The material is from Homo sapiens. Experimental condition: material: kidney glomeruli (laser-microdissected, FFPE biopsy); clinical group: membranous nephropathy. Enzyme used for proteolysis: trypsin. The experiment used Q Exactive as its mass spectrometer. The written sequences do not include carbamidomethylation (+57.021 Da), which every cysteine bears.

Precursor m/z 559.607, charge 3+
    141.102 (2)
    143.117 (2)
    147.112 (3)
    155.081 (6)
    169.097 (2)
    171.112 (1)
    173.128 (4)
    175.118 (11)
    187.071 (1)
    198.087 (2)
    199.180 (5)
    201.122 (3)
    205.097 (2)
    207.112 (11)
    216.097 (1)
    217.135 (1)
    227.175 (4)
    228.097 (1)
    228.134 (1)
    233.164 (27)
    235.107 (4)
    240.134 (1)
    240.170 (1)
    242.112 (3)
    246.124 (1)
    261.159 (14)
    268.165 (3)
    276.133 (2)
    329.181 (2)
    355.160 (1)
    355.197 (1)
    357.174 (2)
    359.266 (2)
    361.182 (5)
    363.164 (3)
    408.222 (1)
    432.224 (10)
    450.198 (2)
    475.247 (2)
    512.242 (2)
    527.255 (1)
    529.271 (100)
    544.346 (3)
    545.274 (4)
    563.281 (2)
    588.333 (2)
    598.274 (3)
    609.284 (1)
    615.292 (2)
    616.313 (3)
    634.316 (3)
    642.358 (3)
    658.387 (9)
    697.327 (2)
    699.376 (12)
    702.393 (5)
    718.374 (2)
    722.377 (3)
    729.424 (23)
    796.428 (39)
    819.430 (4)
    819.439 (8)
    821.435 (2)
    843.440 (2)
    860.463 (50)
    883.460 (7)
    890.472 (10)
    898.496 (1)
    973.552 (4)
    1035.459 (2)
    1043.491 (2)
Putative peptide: SFQSLACSPGLPAADR
Conf.: very high, 99%
Other possibilities: none close
Chemical formula: C71H113N21O24S
Intensity explained: 54%
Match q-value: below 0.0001
From protein: PDZ and LIM domain protein 2 (PDLIM2, Q96JY6)
Protein positions: 154-169
Measured neutral mass: 1675.799 Da
Residues the ladder does not order: S1-F2, P12-A13, A14-D15
Fragment annotation: 141.102 is int(PA-CO); 143.117 is int(GL-CO); 155.081 is int(PG); 169.097 is int(PA); 171.112 is int(GL); 173.128 is int(SL-CO); 175.118 is y1+; 187.071 is int(AD); 198.087 is int(QS-H2O); 201.122 is int(SL); 207.112 is a2+; 216.097 is int(QS); 235.107 is b2+; 240.134 is int(PAA); 242.112 is int(SPG); 268.165 is int(PGL); 276.133 is int(FQ); 329.181 is int(QSL); 355.160 is int(PAAD); 355.197 is int(SPGL); 361.182 is y3+; 363.164 is b3+; 450.198 is b4+; 512.242 is y5-NH3+; 529.271 is y5+; 545.274 is b5-H2O+; 563.281 is b5+; 616.313 is b6-H2O+; 634.316 is b6+; 642.358 is y6+; 699.376 is y7+; 796.428 is y8+; 883.460 is y9+; 1035.459 is b10+; 1043.491 is y10+